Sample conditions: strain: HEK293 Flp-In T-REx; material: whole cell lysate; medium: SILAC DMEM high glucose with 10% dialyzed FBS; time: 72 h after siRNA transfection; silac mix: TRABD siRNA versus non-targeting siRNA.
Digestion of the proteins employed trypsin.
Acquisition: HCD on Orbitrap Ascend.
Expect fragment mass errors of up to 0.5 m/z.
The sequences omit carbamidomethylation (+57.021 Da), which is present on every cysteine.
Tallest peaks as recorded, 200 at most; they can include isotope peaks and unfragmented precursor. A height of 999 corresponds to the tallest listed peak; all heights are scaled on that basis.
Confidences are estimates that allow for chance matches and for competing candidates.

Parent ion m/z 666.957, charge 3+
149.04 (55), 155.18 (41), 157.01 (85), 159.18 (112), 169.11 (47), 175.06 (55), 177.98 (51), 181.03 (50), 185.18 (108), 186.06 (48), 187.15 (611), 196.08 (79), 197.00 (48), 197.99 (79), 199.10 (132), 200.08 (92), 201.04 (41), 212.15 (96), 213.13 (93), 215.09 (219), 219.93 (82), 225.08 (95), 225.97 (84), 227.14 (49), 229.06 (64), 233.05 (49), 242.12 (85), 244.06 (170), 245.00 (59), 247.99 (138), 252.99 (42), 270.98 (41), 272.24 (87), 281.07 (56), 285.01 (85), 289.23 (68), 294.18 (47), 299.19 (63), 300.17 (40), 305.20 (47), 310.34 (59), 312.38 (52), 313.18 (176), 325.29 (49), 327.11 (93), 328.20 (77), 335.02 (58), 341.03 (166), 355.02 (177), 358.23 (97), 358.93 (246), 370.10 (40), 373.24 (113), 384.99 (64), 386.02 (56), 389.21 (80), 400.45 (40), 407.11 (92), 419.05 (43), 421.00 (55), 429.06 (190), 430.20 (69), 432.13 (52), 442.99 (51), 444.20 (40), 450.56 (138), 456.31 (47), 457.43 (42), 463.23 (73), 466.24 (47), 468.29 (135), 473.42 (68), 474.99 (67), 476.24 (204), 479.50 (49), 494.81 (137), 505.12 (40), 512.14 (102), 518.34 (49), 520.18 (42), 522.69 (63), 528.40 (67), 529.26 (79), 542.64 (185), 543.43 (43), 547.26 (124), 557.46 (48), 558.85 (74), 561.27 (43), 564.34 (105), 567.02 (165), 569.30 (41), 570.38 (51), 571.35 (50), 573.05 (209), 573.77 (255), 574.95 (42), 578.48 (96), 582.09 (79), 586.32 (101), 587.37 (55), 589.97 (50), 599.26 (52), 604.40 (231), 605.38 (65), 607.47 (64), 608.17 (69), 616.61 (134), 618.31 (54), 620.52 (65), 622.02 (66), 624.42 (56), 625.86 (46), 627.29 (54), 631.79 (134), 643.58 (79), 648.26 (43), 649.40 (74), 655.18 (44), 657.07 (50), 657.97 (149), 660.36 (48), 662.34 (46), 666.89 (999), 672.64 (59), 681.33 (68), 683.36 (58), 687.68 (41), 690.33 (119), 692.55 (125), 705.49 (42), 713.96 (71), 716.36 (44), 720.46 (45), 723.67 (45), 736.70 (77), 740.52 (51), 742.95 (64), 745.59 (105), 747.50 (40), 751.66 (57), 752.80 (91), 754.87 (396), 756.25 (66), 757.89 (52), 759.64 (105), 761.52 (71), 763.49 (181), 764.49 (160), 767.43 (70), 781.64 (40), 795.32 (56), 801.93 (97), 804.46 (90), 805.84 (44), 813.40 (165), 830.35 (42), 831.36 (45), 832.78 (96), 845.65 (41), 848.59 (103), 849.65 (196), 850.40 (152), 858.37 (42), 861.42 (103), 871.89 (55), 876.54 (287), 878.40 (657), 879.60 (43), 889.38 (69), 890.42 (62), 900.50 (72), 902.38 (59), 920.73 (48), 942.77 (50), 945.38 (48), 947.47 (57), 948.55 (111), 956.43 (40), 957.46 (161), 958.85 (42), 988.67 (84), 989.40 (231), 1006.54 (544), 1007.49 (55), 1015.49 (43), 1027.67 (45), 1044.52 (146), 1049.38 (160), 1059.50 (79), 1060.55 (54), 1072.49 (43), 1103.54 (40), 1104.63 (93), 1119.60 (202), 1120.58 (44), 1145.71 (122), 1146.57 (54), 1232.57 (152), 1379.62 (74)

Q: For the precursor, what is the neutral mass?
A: It is 1997.849 Da, since (m/z − 1.00728) × 3 gives that value.

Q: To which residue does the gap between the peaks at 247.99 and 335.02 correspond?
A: Difference 87.03, in line with serine (S) (residue mass 87.03).

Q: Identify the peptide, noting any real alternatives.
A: SCSGVEFSTSGHAYTDTGK(+8)
Assignment confidence: secure

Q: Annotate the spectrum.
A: y1 +K(+8) at 155.18; y2 +G at 212.15; y3 +T at 313.18; y4++ +D at 215.09; y5 +T at 529.26; y7 +AY at 763.49; y8 +H at 900.50; y9 +G at 957.46; y10 +S at 1044.52; y10++ at 522.69; y11++ +T at 573.77; y12 +S at 1232.57; y13 +F at 1379.62; y13++ at 690.33; y14++ +E at 754.87; y15++ +V at 804.46; y17++ +SG at 876.54; y18++ +C at 956.43; b2 +SC at 247.99; b3 +S at 335.02; b7 at 767.43

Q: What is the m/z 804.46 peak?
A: mz=804.46; ion=y15++; description=the last 15 residues (VEFSTSGHAYTDTGK), charge 2+

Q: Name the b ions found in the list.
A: b2, b3 and b7.

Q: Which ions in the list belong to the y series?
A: y1, y2, y3, y4, y5, y7, y8, y9, y10, y11, y12, y13, y14, y15, y17 and y18.